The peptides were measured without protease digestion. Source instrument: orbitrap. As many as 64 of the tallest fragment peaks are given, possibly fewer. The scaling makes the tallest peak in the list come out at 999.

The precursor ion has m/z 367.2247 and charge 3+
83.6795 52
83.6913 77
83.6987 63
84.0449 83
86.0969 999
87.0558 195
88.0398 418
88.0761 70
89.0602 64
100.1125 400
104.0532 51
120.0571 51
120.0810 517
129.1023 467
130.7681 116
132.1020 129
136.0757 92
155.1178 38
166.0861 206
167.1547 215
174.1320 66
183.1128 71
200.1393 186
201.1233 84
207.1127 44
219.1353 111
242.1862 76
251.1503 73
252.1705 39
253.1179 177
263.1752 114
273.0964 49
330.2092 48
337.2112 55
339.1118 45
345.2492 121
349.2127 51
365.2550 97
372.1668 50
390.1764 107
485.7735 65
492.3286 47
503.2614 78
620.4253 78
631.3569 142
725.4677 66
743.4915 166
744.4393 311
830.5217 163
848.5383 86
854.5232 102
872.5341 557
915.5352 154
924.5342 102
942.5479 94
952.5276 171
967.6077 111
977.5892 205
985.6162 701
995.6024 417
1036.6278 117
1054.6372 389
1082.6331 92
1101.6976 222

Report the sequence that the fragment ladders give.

The precursor m/z of 367.2247 at charge 3+ translates to a neutral mass of 1098.652 Da.

y series read C-terminus first; origin at water plus a proton (19.018):
y1 166.0861: +147.0683 = F
y2 253.1179: +87.0318 = S
y3 390.1764: +137.0585 = H
y4 503.2614: +113.0850 = L/I
y5 631.3569: +128.0955 = K
y6 744.4393: +113.0824 = L/I
y7 872.5341: +128.0948 = K
y8 985.6162: +113.0821 = L/I
Delta (MH+ - last y): 114.04 = N

The peptide matched here is NLKLKLHSF; its mass is calculated as 1098.655 Da. The ladders do not distinguish L from I.

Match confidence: near certain
Labelled peaks:
  166.0861 y1
  253.1179 y2
  390.1764 y3
  503.2614 y4
  631.3569 y5
  744.4393 y6
  872.5341 y7
  985.6162 y8
  372.1668 y3-H2O
  854.5232 y7-H2O
  967.6077 y8-H2O
  830.5217 b7-NH3
  87.0558 a1
  200.1393 a2
  242.1862 internal-LK
  251.1503 internal-LH
  492.3286 internal-LKLH
  86.0969 immonium L/I
  120.0810 immonium F